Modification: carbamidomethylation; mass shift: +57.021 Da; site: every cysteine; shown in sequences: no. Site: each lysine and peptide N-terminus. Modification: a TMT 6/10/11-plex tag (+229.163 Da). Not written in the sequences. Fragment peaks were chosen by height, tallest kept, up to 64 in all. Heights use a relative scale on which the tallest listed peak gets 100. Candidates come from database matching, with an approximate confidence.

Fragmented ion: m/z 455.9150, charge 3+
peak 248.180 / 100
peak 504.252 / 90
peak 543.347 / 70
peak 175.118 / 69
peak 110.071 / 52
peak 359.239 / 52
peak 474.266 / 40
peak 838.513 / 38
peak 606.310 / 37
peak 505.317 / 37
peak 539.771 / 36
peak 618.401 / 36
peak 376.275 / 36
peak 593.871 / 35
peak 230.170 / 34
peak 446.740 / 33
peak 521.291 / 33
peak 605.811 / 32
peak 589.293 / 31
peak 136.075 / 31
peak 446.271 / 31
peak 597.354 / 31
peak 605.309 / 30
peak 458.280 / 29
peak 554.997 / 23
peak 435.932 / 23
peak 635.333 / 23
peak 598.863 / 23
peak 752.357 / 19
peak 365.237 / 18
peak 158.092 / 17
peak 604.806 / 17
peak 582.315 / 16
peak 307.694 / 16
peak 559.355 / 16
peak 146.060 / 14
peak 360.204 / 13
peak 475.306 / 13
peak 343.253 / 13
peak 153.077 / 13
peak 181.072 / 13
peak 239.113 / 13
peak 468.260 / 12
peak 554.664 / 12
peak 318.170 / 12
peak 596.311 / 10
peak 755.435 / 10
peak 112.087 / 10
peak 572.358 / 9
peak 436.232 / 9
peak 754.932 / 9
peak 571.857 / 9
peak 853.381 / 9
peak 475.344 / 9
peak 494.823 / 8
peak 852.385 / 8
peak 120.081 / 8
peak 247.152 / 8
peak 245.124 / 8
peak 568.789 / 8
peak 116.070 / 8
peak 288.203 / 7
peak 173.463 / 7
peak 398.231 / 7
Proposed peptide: LDRYDDALR
ID confidence: very high, 99%
Mods: only the fixed ones | Chemical formula: C56[13C]4H97N16[15N]O19 | Bond coverage: 8 of 8 | Source protein: Signal recognition particle subunit SRP72 (CTHT_0028810, G0S7U1) | Location: 56-64 | Organism: Chaetomium thermophilum
Assigned peaks:
peak 248.180 / 100 = n/a
peak 504.252 / 90 = b6 2+
peak 543.347 / 70 = n/a
peak 175.118 / 69 = y1
peak 110.071 / 52 = n/a
peak 359.239 / 52 = y3
peak 474.266 / 40 = y4
peak 838.513 / 38 = n/a
peak 606.310 / 37 = n/a
peak 505.317 / 37 = n/a
peak 539.771 / 36 = b7 2+
peak 618.401 / 36 = n/a
peak 376.275 / 36 = n/a
peak 593.871 / 35 = n/a
peak 230.170 / 34 = intact tag
peak 446.740 / 33 = b5 2+
peak 521.291 / 33 = n/a
peak 605.811 / 32 = n/a
peak 589.293 / 31 = y5
peak 136.075 / 31 = imm. Y
peak 446.271 / 31 = n/a
peak 597.354 / 31 = b3-NH3
peak 605.309 / 30 = n/a
peak 458.280 / 29 = b2
peak 554.997 / 23 = n/a
peak 435.932 / 23 = n/a
peak 635.333 / 23 = n/a
peak 598.863 / 23 = n/a
peak 752.357 / 19 = y6
peak 365.237 / 18 = n/a
peak 158.092 / 17 = y1-NH3
peak 604.806 / 17 = n/a
peak 582.315 / 16 = n/a
peak 307.694 / 16 = b3 2+
peak 559.355 / 16 = n/a
peak 146.060 / 14 = n/a
peak 360.204 / 13 = n/a
peak 475.306 / 13 = n/a
peak 343.253 / 13 = b1
peak 153.077 / 13 = n/a
peak 181.072 / 13 = n/a
peak 239.113 / 13 = n/a
peak 468.260 / 12 = n/a
peak 554.664 / 12 = n/a
peak 318.170 / 12 = n/a
peak 596.311 / 10 = b8 2+
peak 755.435 / 10 = n/a
peak 112.087 / 10 = imm. R-NH3
peak 572.358 / 9 = n/a
peak 436.232 / 9 = n/a
peak 754.932 / 9 = n/a
peak 571.857 / 9 = n/a
peak 853.381 / 9 = n/a
peak 475.344 / 9 = n/a
peak 494.823 / 8 = n/a
peak 852.385 / 8 = n/a
peak 120.081 / 8 = n/a
peak 247.152 / 8 = n/a
peak 245.124 / 8 = n/a
peak 568.789 / 8 = n/a
peak 116.070 / 8 = n/a
peak 288.203 / 7 = y2
peak 173.463 / 7 = n/a
peak 398.231 / 7 = n/a

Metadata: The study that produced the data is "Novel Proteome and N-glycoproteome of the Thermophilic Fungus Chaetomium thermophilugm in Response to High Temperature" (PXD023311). In terms of species, the sample is from Thermochaetoides thermophila. Conditions of this sample: strain: CGMCC 3.17990; material: mycelium; medium: CCM medium; time: 3 days growth; temperature: 30, 50 and 55 °C mixed in one TMT set; fraction: 12. The proteins were cleaved with trypsin. Acquired on Q Exactive Plus with HCD.